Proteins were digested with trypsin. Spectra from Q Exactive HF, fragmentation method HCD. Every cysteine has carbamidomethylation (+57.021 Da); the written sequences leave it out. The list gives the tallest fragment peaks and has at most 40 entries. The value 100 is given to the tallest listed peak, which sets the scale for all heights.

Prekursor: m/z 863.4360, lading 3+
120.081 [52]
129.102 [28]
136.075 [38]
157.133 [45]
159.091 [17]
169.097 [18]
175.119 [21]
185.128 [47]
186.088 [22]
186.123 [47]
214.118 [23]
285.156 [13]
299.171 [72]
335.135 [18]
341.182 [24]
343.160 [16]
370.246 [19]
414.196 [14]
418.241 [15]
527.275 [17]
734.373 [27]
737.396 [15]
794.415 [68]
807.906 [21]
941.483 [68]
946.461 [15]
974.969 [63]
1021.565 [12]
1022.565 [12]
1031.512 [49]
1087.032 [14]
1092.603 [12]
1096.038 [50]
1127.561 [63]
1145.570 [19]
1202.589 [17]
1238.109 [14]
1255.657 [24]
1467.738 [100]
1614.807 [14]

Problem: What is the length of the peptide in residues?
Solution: Residues: 23.

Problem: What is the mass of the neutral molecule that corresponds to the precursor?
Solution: 2587.286 Da, from (m/z − 1.00728) × 3.

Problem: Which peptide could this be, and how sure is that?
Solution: IANVELGYNFPDKWFGGYVSGVR
Assignment confidence: confident
Alternatives: none

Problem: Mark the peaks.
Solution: imm. F at 120.081 | imm. Y at 136.075 | a2+ at 157.133 | imm. W at 159.091 | y1+ at 175.119 | b2+ at 185.128 | AN internal at 186.088 | NV-CO internal at 186.123 | NV internal at 214.118 | ANV internal at 285.156 | b3+ at 299.171 | GYN internal at 335.135 | PDK internal at 341.182 | NVE internal at 343.160 | ANVE internal at 414.196 | y4+ at 418.241 | y13++ at 734.373 | y7+ at 737.396 | y8+ at 794.415 | y14++ at 807.906 | y9+ at 941.483 | y16++ at 946.461 | y17++ at 974.969 | y18++ at 1031.512 | y19-H2O++ at 1087.032 | y19++ at 1096.038 | y10+ at 1127.561 | y20++ at 1145.570 | y21++ at 1202.589 | y22++ at 1238.109 | y11+ at 1255.657 | y13+ at 1467.738 | y14+ at 1614.807

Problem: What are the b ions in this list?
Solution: b2 and b3.

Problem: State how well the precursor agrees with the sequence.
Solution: The theoretical m/z is 863.4359, which gives an error of +0.1 ppm.

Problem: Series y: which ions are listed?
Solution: y1, y4, y7, y8, y9, y10, y11, y13, y14, y16, y17, y18, y19, y20, y21 and y22.

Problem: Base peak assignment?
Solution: That peak, m/z 1467.738, is y13+: the last 13 residues (PDKWFGGYVSGVR), charge 1+.